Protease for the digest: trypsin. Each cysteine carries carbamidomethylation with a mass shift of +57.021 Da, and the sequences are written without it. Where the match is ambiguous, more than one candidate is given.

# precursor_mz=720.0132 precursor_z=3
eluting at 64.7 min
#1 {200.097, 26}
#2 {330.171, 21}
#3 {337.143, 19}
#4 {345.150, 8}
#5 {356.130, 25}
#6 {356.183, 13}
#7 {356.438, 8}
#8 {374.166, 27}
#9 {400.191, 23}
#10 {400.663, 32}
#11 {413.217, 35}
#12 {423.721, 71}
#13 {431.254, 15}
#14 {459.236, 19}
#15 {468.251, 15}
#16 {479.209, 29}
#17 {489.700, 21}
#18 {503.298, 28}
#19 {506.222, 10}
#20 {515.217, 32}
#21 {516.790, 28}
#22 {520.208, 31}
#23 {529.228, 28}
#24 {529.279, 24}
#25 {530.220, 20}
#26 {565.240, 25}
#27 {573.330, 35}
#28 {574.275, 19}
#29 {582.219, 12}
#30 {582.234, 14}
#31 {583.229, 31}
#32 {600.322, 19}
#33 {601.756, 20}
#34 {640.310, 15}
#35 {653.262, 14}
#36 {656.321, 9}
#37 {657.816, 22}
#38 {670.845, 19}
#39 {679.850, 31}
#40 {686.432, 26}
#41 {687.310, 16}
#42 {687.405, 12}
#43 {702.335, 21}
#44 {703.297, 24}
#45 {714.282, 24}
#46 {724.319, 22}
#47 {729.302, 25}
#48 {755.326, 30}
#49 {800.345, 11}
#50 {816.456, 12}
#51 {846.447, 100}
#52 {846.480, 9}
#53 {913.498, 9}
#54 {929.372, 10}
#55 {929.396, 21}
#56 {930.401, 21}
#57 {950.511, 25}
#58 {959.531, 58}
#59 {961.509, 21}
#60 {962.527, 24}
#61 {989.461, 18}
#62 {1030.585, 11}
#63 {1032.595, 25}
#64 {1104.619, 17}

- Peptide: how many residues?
  Number of residues: 20.

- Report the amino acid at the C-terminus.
  K, that is, lysine.

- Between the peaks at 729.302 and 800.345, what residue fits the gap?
  The separation is 71.043, consistent with alanine (A) at residue mass 71.037.

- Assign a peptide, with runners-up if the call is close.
  HMSPEFAQEAALCLAANGIK, near certain, 99%

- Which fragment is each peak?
  y8 (846.447), y8²⁺ (423.721), y9 (959.531), y6 (573.330), y13²⁺ (679.850), b9-H2O²⁺ (520.208), b9²⁺ (529.228), y7 (686.432), b6 (729.302), y13-H2O²⁺ (670.845), y4 (431.254), b5 (582.234), b7 (800.345), y10 (1030.585)